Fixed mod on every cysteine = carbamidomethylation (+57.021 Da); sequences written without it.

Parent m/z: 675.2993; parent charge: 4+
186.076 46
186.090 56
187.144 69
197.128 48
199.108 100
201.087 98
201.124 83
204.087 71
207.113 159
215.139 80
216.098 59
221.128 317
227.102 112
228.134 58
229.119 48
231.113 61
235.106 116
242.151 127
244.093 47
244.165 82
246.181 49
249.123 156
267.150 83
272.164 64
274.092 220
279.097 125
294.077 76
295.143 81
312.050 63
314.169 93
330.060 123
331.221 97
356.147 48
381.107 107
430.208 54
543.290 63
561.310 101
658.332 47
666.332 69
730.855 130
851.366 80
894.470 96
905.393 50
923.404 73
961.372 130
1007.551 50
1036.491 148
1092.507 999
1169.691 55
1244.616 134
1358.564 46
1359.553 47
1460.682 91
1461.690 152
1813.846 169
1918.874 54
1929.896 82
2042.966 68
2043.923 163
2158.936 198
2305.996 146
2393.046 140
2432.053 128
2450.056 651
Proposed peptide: FTGSFDDDAEIHRDPYGEEADRR
Confidence: 0.90
Mods: none
Precursor error: -0.4 ppm
Intensity explained: 48%
Bond coverage: 8 of 22
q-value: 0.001
Source protein: Protein transport protein Sec16A (Sec16a, E9QAT4)
Protein positions: 1339-1361
Ion assignments: y2 331.221; y9 1092.507; y15 1813.846; y17 2043.923; y18 2158.936; y19 2305.996; y20 2393.046; y21 2450.056; b2 249.123; y21-H2O 2432.053; b2-H2O 231.113; a2 221.128; int. AE 201.087; int. SF-CO 207.113; int. SF 235.106; int. AEI 314.169

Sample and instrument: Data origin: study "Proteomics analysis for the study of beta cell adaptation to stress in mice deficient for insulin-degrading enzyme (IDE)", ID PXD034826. Sample organism: Mus musculus. Recorded for this sample: strain: NOD; material: pancreatic islets. Protease used: trypsin. Run on timsTOF. Fragment peaks have been charge-reduced to 1+ wherever their charge could be determined.